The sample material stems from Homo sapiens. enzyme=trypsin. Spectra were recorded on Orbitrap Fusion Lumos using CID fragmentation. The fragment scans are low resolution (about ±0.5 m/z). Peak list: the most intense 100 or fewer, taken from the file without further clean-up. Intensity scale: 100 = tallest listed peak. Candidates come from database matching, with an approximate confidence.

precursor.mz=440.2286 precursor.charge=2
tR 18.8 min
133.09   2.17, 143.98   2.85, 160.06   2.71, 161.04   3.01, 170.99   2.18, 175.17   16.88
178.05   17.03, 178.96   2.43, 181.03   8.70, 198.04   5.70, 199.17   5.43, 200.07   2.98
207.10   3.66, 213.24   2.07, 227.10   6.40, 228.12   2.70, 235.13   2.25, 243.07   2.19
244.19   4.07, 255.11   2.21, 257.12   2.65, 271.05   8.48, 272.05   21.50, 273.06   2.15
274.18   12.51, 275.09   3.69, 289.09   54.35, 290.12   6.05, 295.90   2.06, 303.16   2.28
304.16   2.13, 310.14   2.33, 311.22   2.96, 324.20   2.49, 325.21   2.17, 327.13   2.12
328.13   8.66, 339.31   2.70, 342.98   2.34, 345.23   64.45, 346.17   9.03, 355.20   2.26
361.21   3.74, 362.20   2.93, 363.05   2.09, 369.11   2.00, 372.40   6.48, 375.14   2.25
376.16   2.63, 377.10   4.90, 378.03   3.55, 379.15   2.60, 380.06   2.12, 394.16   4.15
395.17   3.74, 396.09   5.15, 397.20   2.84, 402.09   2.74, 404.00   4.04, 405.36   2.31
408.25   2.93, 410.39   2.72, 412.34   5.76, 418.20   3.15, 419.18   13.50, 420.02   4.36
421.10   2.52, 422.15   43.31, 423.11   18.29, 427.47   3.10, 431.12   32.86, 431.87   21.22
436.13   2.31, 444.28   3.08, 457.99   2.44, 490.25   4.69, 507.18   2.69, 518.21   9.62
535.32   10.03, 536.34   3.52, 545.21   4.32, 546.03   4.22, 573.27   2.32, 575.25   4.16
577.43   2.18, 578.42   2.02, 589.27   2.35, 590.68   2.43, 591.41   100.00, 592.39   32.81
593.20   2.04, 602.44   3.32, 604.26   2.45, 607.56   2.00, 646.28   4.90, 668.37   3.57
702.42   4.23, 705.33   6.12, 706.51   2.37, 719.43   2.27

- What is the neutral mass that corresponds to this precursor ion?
  878.443 Da = 2 × (m/z − 1.00728).

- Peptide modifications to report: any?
  Yes. On the peptide: carbamidomethylation on C1.

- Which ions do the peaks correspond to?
  y1+ = 175.17, y2+ = 274.18, y3+ = 345.23, y4+ = 444.28, y5+ = 591.41, y6+ = 719.43, b2+ = 289.09, b3+ = 436.13, b4+ = 535.32, b6+ = 705.33, y3-NH3+ = 328.13, b2-H2O+ = 271.05, b2-NH3+ = 272.05, b3-H2O+ = 418.20, b3-NH3+ = 419.18, b4-NH3+ = 518.21, b5-NH3+ = 589.27, a1+ = 133.09, precursor-H2O++ = 431.12, b3-NH3+ 13C = 420.02, b4+ 13C = 536.34, y5+ 13C = 592.39, b6+ 13C = 706.51

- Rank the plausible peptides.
  - C[Carbamidomethyl]QFVAVR (99%)

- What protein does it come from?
  Bifunctional glutamate/proline--tRNA ligase (EPRS1, P07814), residues 1377 to 1383.

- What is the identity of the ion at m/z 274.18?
  m/z 274.18 represents y2+, namely the last 2 residues (VR), charge 1+.

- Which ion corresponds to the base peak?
  m/z 591.41 corresponds to y5+, i.e. the last 5 residues (FVAVR), charge 1+.

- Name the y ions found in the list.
  y1, y2, y3, y4, y5 and y6.